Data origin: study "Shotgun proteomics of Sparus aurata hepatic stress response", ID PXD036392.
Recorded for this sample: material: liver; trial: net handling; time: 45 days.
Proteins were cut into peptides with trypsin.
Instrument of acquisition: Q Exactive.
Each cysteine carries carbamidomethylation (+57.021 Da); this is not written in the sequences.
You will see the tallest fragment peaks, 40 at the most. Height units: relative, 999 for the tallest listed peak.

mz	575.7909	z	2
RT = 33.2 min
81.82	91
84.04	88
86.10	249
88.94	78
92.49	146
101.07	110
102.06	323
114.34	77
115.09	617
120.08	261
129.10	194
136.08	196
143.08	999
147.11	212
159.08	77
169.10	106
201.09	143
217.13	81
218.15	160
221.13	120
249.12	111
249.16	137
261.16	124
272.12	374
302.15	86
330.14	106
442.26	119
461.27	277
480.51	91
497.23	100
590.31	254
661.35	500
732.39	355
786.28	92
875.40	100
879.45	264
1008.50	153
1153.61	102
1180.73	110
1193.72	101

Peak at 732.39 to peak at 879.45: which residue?
The peaks are 147.06 apart, matching phenylalanine (F) with residue mass 147.07.

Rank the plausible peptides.
- AAEFAAEGSVAK - 0.99

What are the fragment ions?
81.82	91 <unassigned>
84.04	88 <E-H2O immonium>
86.10	249 <unassigned>
88.94	78 <unassigned>
92.49	146 <unassigned>
101.07	110 <unassigned>
102.06	323 <E immonium>
114.34	77 <unassigned>
115.09	617 <a2>
120.08	261 <F immonium>
129.10	194 <y1-H2O>
136.08	196 <unassigned>
143.08	999 <b2>
147.11	212 <y1>
159.08	77 <unassigned>
169.10	106 <unassigned>
201.09	143 <int. AE>
217.13	81 <unassigned>
218.15	160 <y2>
221.13	120 <unassigned>
249.12	111 <unassigned>
249.16	137 <unassigned>
261.16	124 <unassigned>
272.12	374 <b3>
302.15	86 <unassigned>
330.14	106 <unassigned>
442.26	119 <unassigned>
461.27	277 <y5>
480.51	91 <unassigned>
497.23	100 <unassigned>
590.31	254 <y6>
661.35	500 <y7>
732.39	355 <y8>
786.28	92 <unassigned>
875.40	100 <unassigned>
879.45	264 <y9>
1008.50	153 <y10>
1153.61	102 <unassigned>
1180.73	110 <unassigned>
1193.72	101 <unassigned>

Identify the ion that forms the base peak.
The peak at m/z 143.08 is assigned to b2, which represents the first 2 residues (AA), charge 1+.